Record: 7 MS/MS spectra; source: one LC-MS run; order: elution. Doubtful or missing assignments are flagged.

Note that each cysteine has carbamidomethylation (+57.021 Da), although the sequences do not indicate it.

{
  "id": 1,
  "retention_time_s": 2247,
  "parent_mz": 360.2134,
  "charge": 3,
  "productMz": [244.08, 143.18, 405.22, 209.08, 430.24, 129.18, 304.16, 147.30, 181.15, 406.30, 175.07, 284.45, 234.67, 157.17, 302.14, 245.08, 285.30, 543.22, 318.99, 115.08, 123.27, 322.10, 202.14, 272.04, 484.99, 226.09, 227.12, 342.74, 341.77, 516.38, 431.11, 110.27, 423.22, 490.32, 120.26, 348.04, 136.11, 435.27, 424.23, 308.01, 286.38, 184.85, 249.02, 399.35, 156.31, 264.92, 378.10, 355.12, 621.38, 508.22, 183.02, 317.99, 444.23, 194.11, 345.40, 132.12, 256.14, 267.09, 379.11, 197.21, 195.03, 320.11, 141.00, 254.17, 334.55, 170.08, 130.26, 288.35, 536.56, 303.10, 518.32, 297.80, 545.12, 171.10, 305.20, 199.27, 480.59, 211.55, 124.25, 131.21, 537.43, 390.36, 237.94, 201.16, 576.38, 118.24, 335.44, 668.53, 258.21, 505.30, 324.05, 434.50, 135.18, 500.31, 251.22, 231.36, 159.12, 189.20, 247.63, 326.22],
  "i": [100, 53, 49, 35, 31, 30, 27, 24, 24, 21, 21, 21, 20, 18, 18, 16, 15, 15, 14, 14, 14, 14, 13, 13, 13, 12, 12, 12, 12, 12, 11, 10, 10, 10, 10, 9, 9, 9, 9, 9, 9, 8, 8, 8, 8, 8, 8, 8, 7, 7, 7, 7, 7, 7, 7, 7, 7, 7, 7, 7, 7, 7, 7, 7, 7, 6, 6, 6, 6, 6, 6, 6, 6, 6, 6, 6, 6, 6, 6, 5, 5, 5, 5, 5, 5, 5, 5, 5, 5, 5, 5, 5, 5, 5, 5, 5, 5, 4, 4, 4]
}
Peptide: HALTLLGEPK (almost certain, 99%)
Theoretical neutral mass: 1077.6182 Da
Explained intensity: 30%
Identified fragments:
244.08: y2 +PK
430.24: y4 +GE
543.22: y5 +L
272.04: y5++
209.08: b2 +HA
322.10: b3 +L
423.22: b4 +T
226.09: y2-H2O
355.12: y3-H2O
304.16: b3-H2O
405.22: b4-H2O
181.15: a2
431.11: y4 13C

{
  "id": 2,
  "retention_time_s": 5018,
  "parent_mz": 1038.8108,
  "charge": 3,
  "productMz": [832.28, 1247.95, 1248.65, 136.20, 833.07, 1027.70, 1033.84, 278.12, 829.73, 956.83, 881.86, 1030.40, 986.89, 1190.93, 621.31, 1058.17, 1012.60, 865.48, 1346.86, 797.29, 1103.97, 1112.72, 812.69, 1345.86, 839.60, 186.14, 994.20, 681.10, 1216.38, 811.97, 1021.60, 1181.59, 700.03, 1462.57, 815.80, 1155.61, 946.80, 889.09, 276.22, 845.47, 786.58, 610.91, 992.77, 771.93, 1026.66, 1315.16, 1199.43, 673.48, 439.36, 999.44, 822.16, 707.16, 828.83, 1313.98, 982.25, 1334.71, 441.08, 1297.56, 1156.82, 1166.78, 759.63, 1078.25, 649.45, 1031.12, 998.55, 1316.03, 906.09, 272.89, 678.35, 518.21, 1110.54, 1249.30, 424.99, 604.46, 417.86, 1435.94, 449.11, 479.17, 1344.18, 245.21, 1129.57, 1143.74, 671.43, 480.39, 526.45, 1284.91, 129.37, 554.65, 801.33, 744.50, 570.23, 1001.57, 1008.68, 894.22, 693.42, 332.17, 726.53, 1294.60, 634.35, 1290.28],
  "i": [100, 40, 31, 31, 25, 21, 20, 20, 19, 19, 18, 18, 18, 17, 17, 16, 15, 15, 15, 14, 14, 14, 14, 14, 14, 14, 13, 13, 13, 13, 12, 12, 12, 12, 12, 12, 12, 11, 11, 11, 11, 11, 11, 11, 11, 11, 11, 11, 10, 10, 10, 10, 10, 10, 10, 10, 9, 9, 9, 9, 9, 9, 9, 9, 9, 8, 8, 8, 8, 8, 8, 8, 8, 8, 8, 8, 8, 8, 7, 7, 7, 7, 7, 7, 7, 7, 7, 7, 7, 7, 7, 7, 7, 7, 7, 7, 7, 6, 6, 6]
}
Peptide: GGYFPVPPQDSAQDM[+15.9949]RGEMLAAMQSMGVK (about even, 60%) or GGYFPVPPQDSAQDMRGEMLAAM[+15.9949]QSMGVK (less likely, 20%) or GGYFPVPPQDSAQDMRGEM[+15.9949]LAAMQSMGVK (less likely, 15%)
Identified fragments (best match):
649.45: y6
1166.78: y11
828.83: y15++
1247.95: y23++
832.28: y23+++
1345.86: y25++ +PV
278.12: b3 +GGY
424.99: b4 +F
621.31: b6 +PV
1216.38: b12
881.86: b16++
1334.71: y13-H2O
1199.43: y22++ or b12-NH3
1297.56: b24++ or y24++
136.20: imm Y

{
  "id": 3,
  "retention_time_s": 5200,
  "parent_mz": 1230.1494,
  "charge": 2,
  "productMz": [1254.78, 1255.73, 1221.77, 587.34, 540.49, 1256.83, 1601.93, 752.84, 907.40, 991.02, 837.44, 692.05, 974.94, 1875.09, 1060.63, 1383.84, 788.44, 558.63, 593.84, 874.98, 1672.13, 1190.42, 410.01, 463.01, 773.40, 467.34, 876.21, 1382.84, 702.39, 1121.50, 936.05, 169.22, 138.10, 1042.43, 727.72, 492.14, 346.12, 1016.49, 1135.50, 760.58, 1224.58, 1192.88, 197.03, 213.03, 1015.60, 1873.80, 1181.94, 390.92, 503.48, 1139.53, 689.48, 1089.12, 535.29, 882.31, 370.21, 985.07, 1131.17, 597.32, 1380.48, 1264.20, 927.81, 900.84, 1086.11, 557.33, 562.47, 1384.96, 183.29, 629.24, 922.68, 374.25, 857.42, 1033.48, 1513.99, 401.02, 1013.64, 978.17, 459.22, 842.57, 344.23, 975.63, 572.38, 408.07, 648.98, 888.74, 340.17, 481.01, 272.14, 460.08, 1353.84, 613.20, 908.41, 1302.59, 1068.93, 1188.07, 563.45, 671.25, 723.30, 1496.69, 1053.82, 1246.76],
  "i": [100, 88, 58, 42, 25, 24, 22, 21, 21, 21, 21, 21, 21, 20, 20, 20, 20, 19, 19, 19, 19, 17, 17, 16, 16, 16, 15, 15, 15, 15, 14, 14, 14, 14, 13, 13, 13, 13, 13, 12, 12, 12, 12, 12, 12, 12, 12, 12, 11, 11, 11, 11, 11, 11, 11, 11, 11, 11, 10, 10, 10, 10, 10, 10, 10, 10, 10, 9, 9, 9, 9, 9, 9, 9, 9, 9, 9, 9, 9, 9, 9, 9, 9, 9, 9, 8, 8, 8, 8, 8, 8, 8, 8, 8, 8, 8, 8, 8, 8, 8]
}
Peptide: LVSEEMVASMKPGSVLVDLAVER (almost certain, 99%)
Theoretical neutral mass: 2458.2811 Da
Explained intensity: 27%
Identified fragments:
587.34: y5
702.39: y6 +D
1013.64: y9 +VLV
1254.78: y12 +PGS
1382.84: y13 +K
692.05: y13++
1513.99: y14 +M
1672.13: y16 +AS
213.03: b2 +LV
689.48: b6
788.44: b7 +V
1302.59: b12
1496.69: y14-NH3
671.25: b6-H2O
272.14: a3
760.58: a7
1255.73: y12 13C

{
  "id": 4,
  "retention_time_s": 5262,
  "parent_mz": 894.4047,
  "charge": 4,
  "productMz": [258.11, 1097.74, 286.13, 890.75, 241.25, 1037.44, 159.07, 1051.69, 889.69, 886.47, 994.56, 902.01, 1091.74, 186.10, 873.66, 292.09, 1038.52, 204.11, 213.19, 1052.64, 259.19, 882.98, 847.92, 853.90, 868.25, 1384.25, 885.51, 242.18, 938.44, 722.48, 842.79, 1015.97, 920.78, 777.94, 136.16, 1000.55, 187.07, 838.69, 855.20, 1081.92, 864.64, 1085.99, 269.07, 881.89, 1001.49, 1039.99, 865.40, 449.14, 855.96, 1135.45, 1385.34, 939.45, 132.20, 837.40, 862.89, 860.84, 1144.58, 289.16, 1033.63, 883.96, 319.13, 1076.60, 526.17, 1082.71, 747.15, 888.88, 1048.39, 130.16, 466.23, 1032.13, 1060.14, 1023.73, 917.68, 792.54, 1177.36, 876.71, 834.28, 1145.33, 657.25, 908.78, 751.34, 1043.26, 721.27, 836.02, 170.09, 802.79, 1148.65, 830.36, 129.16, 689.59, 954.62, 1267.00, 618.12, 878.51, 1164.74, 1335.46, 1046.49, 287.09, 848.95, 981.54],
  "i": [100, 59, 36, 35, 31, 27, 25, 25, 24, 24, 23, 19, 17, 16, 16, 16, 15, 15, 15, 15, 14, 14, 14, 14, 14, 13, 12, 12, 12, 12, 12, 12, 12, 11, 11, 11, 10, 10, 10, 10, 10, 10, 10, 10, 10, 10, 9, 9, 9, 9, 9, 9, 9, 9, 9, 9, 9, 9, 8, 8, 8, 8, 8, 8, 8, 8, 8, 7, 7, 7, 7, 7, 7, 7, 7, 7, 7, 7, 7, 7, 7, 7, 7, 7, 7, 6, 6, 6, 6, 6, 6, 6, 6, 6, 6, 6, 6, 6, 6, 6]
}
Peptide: WVYQMTPHDEWDFDGINEM[+15.9949]ILTDQKFDGK (almost certain, 98%)
Theoretical neutral mass: 3573.5857 Da
Explained intensity: 32%
Identified fragments:
204.11: y2 +GK
319.13: y3 +D
466.23: y4 +F
722.48: y6 +QK
837.40: y7 +D
938.44: y8 +T
1164.74: y10 +IL
777.94: y13++ +NEM[+15.9949]
834.28: y14++ +I
862.89: y15++ +G
920.78: y16++ +D
1144.58: y19++ +WDF
890.75: y22+++ +HDE
286.13: b2 +WV
954.62: b15++
129.16: y1-H2O
130.16: y1-NH3
186.10: y2-H2O
258.11: a2
449.14: b3 or y4-NH3
1051.69: y18++ or y9
136.16: imm Y
159.07: imm W
939.45: y8 13C

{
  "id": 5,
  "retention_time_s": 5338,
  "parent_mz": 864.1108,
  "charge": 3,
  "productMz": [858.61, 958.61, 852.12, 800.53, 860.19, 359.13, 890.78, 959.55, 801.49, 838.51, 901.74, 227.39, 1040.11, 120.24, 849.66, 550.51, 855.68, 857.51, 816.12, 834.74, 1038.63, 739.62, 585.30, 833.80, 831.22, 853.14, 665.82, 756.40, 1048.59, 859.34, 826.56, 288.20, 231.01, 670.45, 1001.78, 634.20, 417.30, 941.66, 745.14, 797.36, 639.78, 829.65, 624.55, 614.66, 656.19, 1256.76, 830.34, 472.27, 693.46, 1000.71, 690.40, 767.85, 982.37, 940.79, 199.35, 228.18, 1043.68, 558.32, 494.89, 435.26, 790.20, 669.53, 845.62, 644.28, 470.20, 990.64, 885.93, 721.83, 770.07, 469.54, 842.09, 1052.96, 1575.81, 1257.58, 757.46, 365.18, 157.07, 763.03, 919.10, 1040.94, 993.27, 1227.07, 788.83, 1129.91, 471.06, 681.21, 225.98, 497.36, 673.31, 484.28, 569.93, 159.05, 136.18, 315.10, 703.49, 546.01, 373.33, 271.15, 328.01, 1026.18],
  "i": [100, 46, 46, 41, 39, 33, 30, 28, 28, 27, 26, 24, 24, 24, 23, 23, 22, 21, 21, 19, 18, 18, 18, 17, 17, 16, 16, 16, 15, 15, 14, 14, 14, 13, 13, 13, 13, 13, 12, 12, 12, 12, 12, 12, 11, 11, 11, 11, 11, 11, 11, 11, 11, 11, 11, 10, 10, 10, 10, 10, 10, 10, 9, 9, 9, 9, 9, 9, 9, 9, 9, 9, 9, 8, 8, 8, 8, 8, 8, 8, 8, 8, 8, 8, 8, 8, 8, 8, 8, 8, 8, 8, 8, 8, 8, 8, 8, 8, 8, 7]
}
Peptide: LLSEAATENAVFTADVGTPTVWAAR (highly likely, 90%)
Theoretical neutral mass: 2589.3075 Da
Explained intensity: 18%
Identified fragments:
703.49: y6
800.53: y7 +P
901.74: y8 +T
958.61: y9 +G
673.31: y13++
227.39: b2 +LL
1000.71: b10
767.85: b15++
845.62: b17++ +VG
941.66: y9-NH3
497.36: b5-NH3
199.35: a2
120.24: imm F
959.55: y9 13C

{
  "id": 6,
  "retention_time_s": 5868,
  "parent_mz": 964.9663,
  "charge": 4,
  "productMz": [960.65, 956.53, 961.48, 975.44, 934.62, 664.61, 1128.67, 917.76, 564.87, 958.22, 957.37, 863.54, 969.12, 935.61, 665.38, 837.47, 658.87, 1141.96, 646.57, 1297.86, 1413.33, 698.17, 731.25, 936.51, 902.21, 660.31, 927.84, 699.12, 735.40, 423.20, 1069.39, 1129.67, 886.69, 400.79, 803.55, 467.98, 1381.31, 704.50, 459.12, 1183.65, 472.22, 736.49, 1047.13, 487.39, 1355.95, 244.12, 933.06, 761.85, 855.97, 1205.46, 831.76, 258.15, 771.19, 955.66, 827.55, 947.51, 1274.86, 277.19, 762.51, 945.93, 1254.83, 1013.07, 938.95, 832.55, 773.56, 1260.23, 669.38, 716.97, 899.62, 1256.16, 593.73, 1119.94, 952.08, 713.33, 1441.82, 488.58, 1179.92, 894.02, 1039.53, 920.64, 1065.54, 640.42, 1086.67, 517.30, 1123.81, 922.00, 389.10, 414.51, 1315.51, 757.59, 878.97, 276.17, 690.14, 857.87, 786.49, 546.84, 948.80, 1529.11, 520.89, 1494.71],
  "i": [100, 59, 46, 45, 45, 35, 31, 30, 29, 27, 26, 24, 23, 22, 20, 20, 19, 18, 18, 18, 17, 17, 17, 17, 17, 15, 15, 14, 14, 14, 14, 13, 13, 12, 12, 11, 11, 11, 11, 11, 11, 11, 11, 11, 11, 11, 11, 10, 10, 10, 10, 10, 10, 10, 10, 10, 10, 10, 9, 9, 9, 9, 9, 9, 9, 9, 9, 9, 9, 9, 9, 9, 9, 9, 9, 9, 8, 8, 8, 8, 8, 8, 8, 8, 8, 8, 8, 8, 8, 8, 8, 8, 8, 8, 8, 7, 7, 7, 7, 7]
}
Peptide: LVDTMIKDGLWDAFNGYHM[+15.9949]GQTAENVAQAFQLTR (almost certain, 98%)
Theoretical neutral mass: 3855.8349 Da
Explained intensity: 32%
Identified fragments:
276.17: y2 +TR
389.10: y3 +L
517.30: y4 +Q
664.61: y5 +F
735.40: y6 +A
863.54: y7 +Q
934.62: y8 +A
467.98: y8++
1529.11: y27++
487.39: b9++
1086.67: b10 +L
803.55: b14++
1205.46: b21++
1355.95: b24++ +TAE
975.44: b26+++ +NV
899.62: b8-NH3
955.66: b9-H2O
1254.83: b11-H2O
1441.82: b13-NH3
956.53: b9-NH3 or y25-H2O+++
960.65: parent-H2O++++
935.61: y8 13C

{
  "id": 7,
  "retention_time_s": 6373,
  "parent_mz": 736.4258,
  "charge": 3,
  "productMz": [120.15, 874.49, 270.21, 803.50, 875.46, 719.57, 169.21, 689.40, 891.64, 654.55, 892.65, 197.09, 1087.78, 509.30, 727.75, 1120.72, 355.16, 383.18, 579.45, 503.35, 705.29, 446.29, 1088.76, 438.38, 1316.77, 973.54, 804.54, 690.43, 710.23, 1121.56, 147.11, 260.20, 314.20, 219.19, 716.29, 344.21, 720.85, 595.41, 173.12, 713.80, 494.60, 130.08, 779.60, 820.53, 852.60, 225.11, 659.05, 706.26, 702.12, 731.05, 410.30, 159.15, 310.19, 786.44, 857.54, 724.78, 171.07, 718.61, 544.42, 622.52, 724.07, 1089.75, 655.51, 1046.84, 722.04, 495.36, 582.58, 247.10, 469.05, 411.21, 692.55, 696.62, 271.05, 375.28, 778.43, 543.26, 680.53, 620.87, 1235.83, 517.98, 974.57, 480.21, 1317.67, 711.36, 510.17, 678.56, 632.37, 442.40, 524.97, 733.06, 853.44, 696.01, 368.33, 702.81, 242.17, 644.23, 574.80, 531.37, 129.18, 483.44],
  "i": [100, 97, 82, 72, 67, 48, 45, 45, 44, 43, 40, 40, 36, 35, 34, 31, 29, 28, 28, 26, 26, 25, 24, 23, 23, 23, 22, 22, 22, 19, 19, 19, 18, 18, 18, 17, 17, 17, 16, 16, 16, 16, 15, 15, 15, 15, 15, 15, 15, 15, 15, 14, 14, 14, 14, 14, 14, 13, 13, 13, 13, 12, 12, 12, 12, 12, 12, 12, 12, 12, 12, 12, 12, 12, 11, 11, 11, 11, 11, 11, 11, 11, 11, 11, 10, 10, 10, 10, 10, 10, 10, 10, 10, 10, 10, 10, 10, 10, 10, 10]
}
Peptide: IGVIPVIGAAPVFVANGEGWLK (almost certain, 99%)
Theoretical neutral mass: 2206.2514 Da
Explained intensity: 46%
Identified fragments:
147.11: y1 +K
260.20: y2 +L
446.29: y3 +W
503.35: y4 +G
632.37: y5 +E
689.40: y6 +G
803.50: y7 +N
874.49: y8 +A
973.54: y9 +V
1120.72: y10 +F
1316.77: y12 +PV
659.05: y12++
171.07: b2 +IG
270.21: b3 +V
579.45: b6 +IPV
692.55: b7 +I
820.53: b9 +GA
891.64: b10 +A
1087.78: b12 +PV
544.42: b12++
129.18: y1-H2O
786.44: y7-NH3
242.17: a3 or y2-H2O
120.15: imm F
159.15: imm W
690.43: y6 13C
804.54: y7 13C
875.46: y8 13C
1088.76: b12 13C
1121.56: y10 13C
1317.67: y12 13C

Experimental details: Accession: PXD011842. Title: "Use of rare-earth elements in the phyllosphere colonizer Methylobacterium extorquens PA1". organism=Methylorubrum extorquens PA1. Cells lysed in 8 M urea by sonication, reduced with TCEP, alkylated with iodoacetamide, trypsin-digested, C18-desalted; nanoLC on a 50 cm EASY-Spray C18 column, Orbitrap Fusion DDA top-speed with HCD and ion-trap MS2. Cleavage enzyme: trypsin. Fragmentation by HCD; spectra measured on Orbitrap Fusion. Fragment tolerance: 0.5 m/z.